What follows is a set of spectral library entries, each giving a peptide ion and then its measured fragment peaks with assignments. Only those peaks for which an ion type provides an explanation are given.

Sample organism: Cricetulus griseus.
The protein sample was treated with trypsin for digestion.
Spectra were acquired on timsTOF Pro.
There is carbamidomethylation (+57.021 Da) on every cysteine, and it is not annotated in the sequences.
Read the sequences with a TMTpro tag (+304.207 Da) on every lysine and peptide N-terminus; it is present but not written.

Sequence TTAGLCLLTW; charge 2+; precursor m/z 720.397
159.091 : 22% <imm. W>;
205.097 : 15% <y1>;
306.148 : 9% <y2>;
401.218 : 3% <y3-18>;
406.265 : 4% <b1>;
507.311 : 3% <b2>;
578.344 : 23% <b3>;
635.366 : 75% <b4>;
711.394 : 3% <prec-18^2>;
748.452 : 100% <b5>;
880.483 : 15% <a6>;
908.483 : 90% <b6>;
1021.567 : 42% <b7>;
1134.650 : 4% <b8>;
1235.711 : 8% <b9>
Estimated probability: 99%

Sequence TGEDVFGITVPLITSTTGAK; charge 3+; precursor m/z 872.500
120.082 : 100% <imm. F>;
324.232 : 6% <PLI internal>;
451.323 : 14% <y1>;
522.360 : 16% <y2>;
579.375 : 13% <y3>;
637.885 : 8% <y10-18^2>;
707.352 : 34% <b4>;
781.476 : 12% <y5>;
806.420 : 71% <b5>;
868.513 : 19% <y6>;
969.557 : 30% <y7>;
982.525 : 8% <a7>;
1010.508 : 64% <b7>;
1206.632 : 53% <b9-18>;
1224.638 : 40% <b9>;
1292.794 : 11% <y10>
Estimated probability: 99%

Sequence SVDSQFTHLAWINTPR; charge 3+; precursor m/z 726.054
110.072 : 100% <imm. H>;
120.080 : 38% <imm. F>;
159.093 : 21% <imm. W>;
255.146 : 7% <y2-17>;
392.246 : 4% <b1>;
600.344 : 3% <y5>;
606.339 : 9% <b3>;
769.401 : 50% <y6-17>;
786.427 : 12% <y6>;
821.430 : 16% <b5>;
857.460 : 27% <y7>;
968.497 : 7% <b6>;
970.543 : 21% <y8>;
1069.554 : 4% <b7>;
1206.606 : 8% <b8>;
1319.674 : 4% <b9>;
1390.718 : 6% <b10>
Estimated probability: 99%